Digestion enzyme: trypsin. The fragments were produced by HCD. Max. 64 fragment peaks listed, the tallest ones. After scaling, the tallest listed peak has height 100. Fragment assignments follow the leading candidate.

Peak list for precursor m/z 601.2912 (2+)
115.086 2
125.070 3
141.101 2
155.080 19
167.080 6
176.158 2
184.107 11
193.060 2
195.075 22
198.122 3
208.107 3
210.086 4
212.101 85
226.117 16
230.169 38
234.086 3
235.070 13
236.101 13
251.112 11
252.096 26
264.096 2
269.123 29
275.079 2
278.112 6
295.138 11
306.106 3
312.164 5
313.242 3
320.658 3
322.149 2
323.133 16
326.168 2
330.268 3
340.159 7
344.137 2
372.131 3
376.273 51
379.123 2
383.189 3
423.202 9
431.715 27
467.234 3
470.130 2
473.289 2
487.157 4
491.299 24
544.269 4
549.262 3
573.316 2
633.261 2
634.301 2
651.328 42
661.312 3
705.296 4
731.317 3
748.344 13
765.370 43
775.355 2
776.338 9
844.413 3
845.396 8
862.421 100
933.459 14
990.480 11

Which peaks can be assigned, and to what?
376.27 → y1
491.30 → y2
651.33 → y3
765.37 → y4
383.19 → y4^2+
862.42 → y5
431.72 → y5^2+
933.46 → y6
467.23 → y6^2+
990.48 → y7
544.27 → y8^2+
212.10 → b2
269.12 → b3
340.16 → b4
473.29 → y2-H2O
634.30 → y3-NH3
748.34 → y4-NH3
844.41 → y5-H2O
845.40 → y5-NH3
423.20 → y5-NH3^2+
195.08 → b2-NH3
251.11 → b3-H2O
252.10 → b3-NH3
322.15 → b4-H2O
323.13 → b4-NH3
184.11 → a2
312.16 → a4
155.08 → PG internal
226.12 → PGA internal
275.08 → NC(cam) internal
372.13 → PNC(cam) internal
487.16 → PNC(cam)D internal
230.17 → tag ion

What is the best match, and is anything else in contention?
NPGAPNC(cam)DK(tmt) (0.99)

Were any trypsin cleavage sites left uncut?
None.

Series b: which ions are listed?
b2, b3 and b4.

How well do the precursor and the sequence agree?
The calculated m/z equals 601.2953; accordingly, the error equals -6.8 ppm.